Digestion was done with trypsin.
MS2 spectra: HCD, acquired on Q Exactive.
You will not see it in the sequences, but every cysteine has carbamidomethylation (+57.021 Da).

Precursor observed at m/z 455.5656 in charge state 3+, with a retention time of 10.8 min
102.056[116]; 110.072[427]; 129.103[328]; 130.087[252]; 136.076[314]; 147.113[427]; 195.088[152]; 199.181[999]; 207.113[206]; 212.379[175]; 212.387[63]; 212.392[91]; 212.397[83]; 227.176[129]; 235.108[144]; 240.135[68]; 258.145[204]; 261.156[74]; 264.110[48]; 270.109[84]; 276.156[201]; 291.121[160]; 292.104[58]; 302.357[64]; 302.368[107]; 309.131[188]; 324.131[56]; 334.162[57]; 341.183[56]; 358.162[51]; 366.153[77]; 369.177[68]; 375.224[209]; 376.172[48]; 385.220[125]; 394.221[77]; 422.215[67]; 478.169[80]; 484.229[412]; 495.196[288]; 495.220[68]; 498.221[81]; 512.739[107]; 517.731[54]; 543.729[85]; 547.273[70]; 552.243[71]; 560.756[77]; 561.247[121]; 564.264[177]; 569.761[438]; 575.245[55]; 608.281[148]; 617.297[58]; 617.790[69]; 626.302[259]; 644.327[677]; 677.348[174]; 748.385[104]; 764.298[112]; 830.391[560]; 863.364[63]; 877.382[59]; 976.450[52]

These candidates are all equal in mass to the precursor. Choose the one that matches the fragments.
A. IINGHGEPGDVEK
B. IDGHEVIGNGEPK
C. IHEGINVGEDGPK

A. Tally of matched b and y ions: 11 for A, 3 for B and 2 for C.

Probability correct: 99%
Fragment matches:
| m/z | ion |
|---|---|
| 102.056 | imm(E) |
| 110.072 | imm(H) |
| 129.103 | y1-H2O |
| 130.087 | y1-NH3 |
| 147.113 | y1 |
| 195.088 | int GH |
| 199.181 | a2 |
| 227.176 | b2 |
| 258.145 | y2-H2O |
| 270.109 | int PGD |
| 276.156 | y2 |
| 309.131 | int NGH |
| 324.131 | int HGE |
| 366.153 | int NGHG |
| 369.177 | int PGDV |
| 375.224 | y3 |
| 422.215 | int INGH |
| 484.229 | y9²⁺ |
| 498.221 | int PGDVE |
| 512.739 | y10²⁺ |
| 547.273 | y5 |
| 560.756 | y11-H2O²⁺ |
| 561.247 | y11-NH3²⁺ |
| 569.761 | y11²⁺ |
| 617.297 | y12-H2O²⁺ |
| 617.790 | y12-NH3²⁺ |
| 626.302 | y12²⁺ |
| 644.327 | y6 |
| 830.391 | y8 |